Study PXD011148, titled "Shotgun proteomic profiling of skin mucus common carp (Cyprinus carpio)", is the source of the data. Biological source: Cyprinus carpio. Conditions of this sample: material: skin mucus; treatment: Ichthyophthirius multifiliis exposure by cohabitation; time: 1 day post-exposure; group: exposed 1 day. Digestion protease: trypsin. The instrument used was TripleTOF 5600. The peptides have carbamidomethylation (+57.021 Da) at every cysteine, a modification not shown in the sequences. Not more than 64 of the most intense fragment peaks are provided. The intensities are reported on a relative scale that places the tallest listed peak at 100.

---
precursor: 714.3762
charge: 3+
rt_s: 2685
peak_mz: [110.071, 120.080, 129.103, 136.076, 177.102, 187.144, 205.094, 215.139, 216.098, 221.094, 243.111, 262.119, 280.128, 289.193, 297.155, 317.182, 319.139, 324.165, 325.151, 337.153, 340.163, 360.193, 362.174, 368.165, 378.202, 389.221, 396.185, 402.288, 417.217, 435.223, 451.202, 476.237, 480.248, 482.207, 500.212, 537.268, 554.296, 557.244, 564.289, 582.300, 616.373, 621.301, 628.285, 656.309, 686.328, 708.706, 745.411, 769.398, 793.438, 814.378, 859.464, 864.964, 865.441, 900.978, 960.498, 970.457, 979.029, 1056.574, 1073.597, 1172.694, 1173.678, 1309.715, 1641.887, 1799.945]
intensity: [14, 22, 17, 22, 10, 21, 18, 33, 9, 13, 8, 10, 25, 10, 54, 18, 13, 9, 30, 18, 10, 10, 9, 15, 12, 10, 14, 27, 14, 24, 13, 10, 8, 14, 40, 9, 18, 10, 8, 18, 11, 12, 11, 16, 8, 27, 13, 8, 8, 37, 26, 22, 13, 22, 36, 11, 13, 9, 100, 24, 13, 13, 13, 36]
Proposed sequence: QGGVASGFQHVLTNEVDVKR (confidence 99%)
Mods: none; Elemental formula: C92H149N29O30; Precursor mass error: +2.0 ppm; Residues whose order the peaks leave open: Q1-G3, G7-Q9, H10-V11, V16-D17, V18-R20
Annotated peaks:
ion	m/z
imm H	110.071
imm F	120.080
int(LT-CO)	187.144
int(LT)	215.139
int(TN)	216.098
b(3)	243.111
b(4)-H2O	324.165
b(4)-NH3	325.151
b(5)-NH3	396.185
y(3)	402.288
b(12)-H2O++	582.300
y(5)	616.373
b(8)-H2O	686.328
parent-NH3+++	708.706
y(6)	745.411
b(9)-H2O	814.378
y(7)	859.464
y(15)++	864.964
y(8)	960.498
y(9)-NH3	1056.574
y(9)	1073.597
y(11)	1309.715
y(14)	1641.887
y(16)	1799.945